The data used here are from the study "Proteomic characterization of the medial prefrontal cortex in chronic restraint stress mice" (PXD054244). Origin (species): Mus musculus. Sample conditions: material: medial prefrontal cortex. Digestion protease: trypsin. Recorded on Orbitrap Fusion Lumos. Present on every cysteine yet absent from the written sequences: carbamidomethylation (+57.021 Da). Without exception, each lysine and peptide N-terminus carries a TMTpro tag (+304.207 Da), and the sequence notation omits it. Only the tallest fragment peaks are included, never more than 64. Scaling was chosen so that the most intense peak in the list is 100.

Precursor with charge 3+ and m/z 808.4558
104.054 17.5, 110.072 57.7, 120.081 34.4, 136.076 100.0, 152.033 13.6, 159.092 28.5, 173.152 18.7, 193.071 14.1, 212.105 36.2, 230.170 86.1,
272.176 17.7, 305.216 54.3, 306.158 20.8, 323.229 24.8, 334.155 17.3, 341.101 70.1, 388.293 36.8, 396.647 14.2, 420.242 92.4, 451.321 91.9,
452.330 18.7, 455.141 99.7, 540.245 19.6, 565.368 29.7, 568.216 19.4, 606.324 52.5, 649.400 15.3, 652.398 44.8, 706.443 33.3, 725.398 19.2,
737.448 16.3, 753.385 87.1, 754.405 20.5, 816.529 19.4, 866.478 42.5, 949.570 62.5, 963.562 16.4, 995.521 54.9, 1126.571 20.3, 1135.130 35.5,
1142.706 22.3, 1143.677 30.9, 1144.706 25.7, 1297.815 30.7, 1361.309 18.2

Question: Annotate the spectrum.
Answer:
y1: 451.321
y6: 1297.815
y6++: 649.400
b1: 420.242
b2: 606.324
b3: 753.385
b4: 866.478
b5: 995.521
b6: 1126.571
a3: 725.398
imm. M: 104.054
imm. F: 120.081
imm. W: 159.092
cleaved tag: 305.216

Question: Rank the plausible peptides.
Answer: DWFIEMPTESKK
Conf.: 99%

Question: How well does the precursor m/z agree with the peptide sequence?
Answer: Using the theoretical m/z of 808.4535, one obtains an error of +2.8 ppm.